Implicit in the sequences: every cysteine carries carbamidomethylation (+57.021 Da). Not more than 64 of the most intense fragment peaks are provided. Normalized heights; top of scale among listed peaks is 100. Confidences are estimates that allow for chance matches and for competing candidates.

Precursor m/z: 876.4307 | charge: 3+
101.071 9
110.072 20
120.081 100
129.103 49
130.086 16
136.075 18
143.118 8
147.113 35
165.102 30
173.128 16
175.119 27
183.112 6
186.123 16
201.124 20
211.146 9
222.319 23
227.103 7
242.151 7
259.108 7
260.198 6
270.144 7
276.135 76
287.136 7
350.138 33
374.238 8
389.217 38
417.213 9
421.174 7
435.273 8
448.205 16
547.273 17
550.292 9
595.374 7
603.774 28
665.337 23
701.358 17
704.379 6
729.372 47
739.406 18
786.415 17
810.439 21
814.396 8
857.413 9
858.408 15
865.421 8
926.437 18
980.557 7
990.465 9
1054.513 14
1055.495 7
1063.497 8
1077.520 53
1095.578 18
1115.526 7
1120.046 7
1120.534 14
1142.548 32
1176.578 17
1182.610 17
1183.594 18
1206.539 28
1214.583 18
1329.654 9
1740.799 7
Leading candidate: FQLLEQQNGLQNHPDTVDDLFR [high, 90%]
Modifications: none
Chemical formula: C115H175N33O38
Mass error: -2.8 ppm
Matched intensity: 39%
Bond coverage: 10 of 21
From protein: Transportin-3 (TNPO3, Q9Y5L0)
Position in protein: 733-754
Precursor neutral mass: 2626.270 Da
Order not fixed by the main ion series: F1-Q2, E5-Q7, N8-N12, P14-V17, L20-F21
Explained peaks: 101.071 is Q immonium | 110.072 is H immonium | 120.081 is F immonium | 175.119 is y1 | 259.108 is b2-NH3 | 276.135 is b2 | 389.217 is b3 | 435.273 is y3 | 550.292 is y4 | 665.337 is y5 | 926.437 is y16-NH3++ | 990.465 is y17-NH3++ | 1054.513 is y18-H2O++ | 1063.497 is y18++ | 1077.520 is y9 | 1120.046 is y19++ | 1176.578 is y20++ | 1214.583 is y10 | 1740.799 is y15

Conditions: The sample under study is from Homo sapiens. Sample details: material: liver tissue; method: LC-MS/MS, Q Exactive HF. Fragmentation method: HCD.